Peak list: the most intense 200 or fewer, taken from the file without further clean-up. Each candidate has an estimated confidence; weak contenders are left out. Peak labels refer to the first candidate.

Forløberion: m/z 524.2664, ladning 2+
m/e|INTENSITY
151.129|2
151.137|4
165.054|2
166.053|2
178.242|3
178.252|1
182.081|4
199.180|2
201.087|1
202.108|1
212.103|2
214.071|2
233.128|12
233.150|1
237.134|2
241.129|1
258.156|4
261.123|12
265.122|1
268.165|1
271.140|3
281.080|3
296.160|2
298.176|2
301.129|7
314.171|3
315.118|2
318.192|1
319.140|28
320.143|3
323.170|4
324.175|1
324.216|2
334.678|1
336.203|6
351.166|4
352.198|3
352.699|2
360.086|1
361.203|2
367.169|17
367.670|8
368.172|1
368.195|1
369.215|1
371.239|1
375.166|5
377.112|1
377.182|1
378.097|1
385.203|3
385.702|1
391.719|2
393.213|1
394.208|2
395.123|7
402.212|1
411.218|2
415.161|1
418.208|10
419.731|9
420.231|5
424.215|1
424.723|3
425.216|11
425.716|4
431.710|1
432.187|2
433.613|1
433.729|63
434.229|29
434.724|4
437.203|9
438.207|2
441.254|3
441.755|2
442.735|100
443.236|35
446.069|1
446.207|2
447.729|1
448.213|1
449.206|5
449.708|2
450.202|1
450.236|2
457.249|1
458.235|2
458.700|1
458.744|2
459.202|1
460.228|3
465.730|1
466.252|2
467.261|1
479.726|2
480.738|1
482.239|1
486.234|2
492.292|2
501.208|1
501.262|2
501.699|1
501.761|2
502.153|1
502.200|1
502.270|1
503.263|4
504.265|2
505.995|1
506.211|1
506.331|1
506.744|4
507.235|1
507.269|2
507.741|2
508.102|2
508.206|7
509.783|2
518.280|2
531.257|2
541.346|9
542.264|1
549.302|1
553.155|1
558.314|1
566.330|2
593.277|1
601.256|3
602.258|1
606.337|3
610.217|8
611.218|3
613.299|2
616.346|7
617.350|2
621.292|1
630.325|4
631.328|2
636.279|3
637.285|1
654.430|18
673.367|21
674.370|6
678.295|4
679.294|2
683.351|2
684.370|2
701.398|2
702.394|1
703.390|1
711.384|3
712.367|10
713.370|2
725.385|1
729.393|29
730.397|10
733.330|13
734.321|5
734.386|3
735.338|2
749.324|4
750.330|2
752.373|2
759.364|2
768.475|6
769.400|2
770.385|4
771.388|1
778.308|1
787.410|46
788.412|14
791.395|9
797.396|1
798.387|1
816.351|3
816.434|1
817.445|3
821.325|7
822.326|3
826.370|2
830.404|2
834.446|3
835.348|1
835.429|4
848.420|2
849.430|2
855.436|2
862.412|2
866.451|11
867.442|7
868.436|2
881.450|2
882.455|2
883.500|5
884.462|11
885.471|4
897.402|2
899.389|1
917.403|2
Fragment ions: 182.081 is y(1) | 212.103 is PN internal | 233.128 is a(2) | 237.134 is VH internal | 261.123 is b(2) | 271.140 is NGV internal | 301.129 is y(2)-H2O | 319.140 is y(2) | 320.143 is y(2) isotope | 336.203 is VVH internal | 368.195 is PNGV internal | 375.166 is b(3) | 394.208 is y(7)^2 | 415.161 is b(4)-NH3 | 418.208 is y(3) | 424.723 is b(8)-H2O^2 | 425.216 is b(8)-NH3^2 | 425.716 is b(8)-NH3^2 isotope | 432.187 is b(4) | 433.729 is b(8)^2 | 434.229 is b(8)^2 isotope | 442.735 is y(8)^2 | 443.236 is y(8)^2 isotope | 467.261 is PNGVV internal | 503.263 is a(5) | 504.265 is a(5) isotope | 531.257 is b(5) | 566.330 is PNGVVV internal | 613.299 is b(6)-NH3 | 616.346 is y(5) | 617.350 is y(5) isotope | 630.325 is b(6) | 631.328 is b(6) isotope | 673.367 is y(6) | 674.370 is y(6) isotope | 701.398 is a(7) | 711.384 is b(7)-H2O | 712.367 is b(7)-NH3 | 713.370 is b(7)-NH3 isotope | 729.393 is b(7) | 730.397 is b(7) isotope | 770.385 is y(7)-NH3 | 771.388 is y(7)-NH3 isotope | 787.410 is y(7) | 788.412 is y(7) isotope | 866.451 is b(8) | 867.442 is y(8)-NH3 | 884.462 is y(8) | 885.471 is y(8) isotope
Candidate: YPNGVVVHY, very strong
Formula: C50H70N12O13; Calculated mass: 1046.5185 Da; Mass error: -0.3 ppm; Backbone bonds with an ion: 8 of 8; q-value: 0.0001; Protein's organism: Homo sapiens; Measured neutral mass: 1046.518 Da; Residues the ladder does not order: none

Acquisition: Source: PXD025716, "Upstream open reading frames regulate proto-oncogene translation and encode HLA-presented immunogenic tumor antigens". The sample analysed here came from Homo sapiens. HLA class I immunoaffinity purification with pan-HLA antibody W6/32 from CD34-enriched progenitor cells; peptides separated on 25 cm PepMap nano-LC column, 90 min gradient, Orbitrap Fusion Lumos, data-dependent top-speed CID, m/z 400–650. Sample details: material: CD34-enriched hematopoietic progenitor cells from mobilized blood; clinical group: benign (no hematological malignancy); extract: HLA class I peptides (W6/32 immunoaffinity); method: nano-LC-MS/MS, Orbitrap Fusion Lumos, CID, positive. Prep note: protease digestion skipped. Fragmentation by CID.